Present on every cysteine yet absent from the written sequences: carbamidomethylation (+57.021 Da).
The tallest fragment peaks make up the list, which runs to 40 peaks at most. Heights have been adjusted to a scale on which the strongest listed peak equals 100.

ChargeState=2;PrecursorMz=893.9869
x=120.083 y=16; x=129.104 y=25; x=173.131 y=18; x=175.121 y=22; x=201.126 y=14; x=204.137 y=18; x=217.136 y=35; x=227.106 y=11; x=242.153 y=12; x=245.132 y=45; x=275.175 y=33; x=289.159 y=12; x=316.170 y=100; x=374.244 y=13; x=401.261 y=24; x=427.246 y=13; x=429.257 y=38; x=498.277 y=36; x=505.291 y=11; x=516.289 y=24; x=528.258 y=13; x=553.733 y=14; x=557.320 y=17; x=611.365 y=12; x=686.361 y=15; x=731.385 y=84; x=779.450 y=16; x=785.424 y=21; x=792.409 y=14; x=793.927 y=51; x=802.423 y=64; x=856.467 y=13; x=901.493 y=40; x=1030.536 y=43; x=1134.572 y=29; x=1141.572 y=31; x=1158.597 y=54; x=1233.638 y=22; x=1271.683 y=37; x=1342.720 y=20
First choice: SLPFAIQEVAPEMVAGK (confident)
Mods: none
Chemical formula: C81H131N19O24S
Explained intensity: 81%
Bond coverage: 12 of 16
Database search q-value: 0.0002
Measured neutral mass: 1785.959 Da
Order not shown by the fragments: S1-L2, P3-F4, P11-E12, G16-K17
Peak annotations: {"y2": 204.137, "y3": 275.175, "y4": 374.244, "y5": 505.291, "y7": 731.385, "y8": 802.423, "y9": 901.493, "y10": 1030.536, "y11": 1158.597, "y12": 1271.683, "y13": 1342.720, "y15++": 793.927, "b2": 201.126, "b5": 516.289, "y1-H2O": 129.104, "y11-NH3": 1141.572, "b5-H2O": 498.277, "b6-H2O": 611.365, "a2": 173.131, "internal-PF-CO": 217.136, "internal-PE": 227.106, "internal-IQ": 242.153, "internal-PF": 245.132, "internal-PFA": 316.170, "internal-LPFA": 429.257, "internal-PEMVA": 528.258, "internal-PFAIQE": 686.361, "imm F": 120.083}

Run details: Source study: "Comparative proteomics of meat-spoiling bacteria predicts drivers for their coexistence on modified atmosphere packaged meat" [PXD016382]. Sample details: material: bacterial cells; medium: meat simulation medium; time: exponential growth phase. Digestion of the proteins employed trypsin. Instrument used: Q Exactive HF-X. Fragmentation used: HCD.